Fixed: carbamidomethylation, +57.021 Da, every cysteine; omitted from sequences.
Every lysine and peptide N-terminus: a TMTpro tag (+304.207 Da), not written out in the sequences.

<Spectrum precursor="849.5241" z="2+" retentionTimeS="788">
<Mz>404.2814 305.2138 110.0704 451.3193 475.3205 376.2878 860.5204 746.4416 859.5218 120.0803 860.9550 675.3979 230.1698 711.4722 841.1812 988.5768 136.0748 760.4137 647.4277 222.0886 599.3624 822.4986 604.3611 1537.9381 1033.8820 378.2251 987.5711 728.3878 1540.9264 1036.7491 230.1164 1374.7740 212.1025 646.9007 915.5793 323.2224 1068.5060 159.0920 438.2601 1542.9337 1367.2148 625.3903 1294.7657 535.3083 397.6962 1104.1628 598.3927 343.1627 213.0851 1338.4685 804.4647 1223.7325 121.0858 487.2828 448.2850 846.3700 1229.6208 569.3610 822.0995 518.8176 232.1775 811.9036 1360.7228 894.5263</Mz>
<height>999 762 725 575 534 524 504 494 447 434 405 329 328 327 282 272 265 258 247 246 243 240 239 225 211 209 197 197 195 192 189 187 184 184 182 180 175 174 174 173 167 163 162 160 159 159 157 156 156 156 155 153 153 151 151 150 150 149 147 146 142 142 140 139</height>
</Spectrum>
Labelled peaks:
451.32 → y1
598.39 → y2
711.47 → y3
1223.73 → y8
1294.77 → y9
404.28 → b1
475.32 → b2
604.36 → b3
675.40 → b4
746.44 → b5
859.52 → b6
987.57 → b7
822.50 → y4-NH3
376.29 → a1
343.16 → int AEAA
120.08 → imm(F)
305.21 → intact tag
Leading candidate: VAEAALQIFK [high]
Modifications: only the fixed ones; Formula: C67[13C]14H134N14[15N]4O20; Mass error: -2.1 ppm; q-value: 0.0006; Observed mass: 1697.034 Da; Stretches of unproven order: none

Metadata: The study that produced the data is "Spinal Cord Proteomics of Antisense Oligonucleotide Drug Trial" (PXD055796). This sample is of Homo sapiens origin. The sample: run type: fraction series; material: spinal cord tissue; extract: high-pH reversed-phase peptide fraction; fraction: 25. Proteins were digested with trypsin. Acquisition: HCD on Orbitrap Astral.